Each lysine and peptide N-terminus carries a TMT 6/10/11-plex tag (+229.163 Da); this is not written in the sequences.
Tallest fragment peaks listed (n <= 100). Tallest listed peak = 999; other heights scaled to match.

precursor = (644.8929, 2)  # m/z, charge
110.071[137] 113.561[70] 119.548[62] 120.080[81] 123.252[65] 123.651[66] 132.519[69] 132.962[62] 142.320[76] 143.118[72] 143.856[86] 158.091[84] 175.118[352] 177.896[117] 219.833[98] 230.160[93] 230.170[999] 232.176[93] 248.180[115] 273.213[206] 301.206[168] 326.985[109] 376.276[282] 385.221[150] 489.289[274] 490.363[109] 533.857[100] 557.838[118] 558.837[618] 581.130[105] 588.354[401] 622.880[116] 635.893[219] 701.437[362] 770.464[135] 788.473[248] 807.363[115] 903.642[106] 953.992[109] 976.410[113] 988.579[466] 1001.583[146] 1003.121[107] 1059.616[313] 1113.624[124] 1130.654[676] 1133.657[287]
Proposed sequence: ASTVLSVGGIR
P(correct): 99%
Molecular formula: C53[13C]4H102N15[15N]O17; Monoisotopic mass: 1287.7713 Da; Error: -0.1 ppm; Matched intensity: 46%; Cleavages seen: 7 of 10; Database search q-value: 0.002; Source protein: FAD-dependent oxidoreductase domain-containing protein 1 (FOXRED1, A0A8C0SRV4); Protein's organism: Canis lupus; Precursor neutral mass: 1287.771 Da; Residues the ladder does not order: S2-T3, V7-G9
Fragment ions:
y1 175.118
y10 988.579
b1 301.206
b3 489.289
b4 588.354
b5 701.437
b6 788.473
b9 1001.583
y1-NH3 158.091
y4-NH3 385.221
b6-H2O 770.464
a1 273.213
prec-H2O 2+ 635.893
tag ion 230.170

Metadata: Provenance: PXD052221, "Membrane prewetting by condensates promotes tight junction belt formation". The sample derives from Canis lupus familiaris. Recorded for this sample: strain: MDCK-II. The peptides result from digestion with trypsin. Data acquired on Orbitrap Fusion Lumos.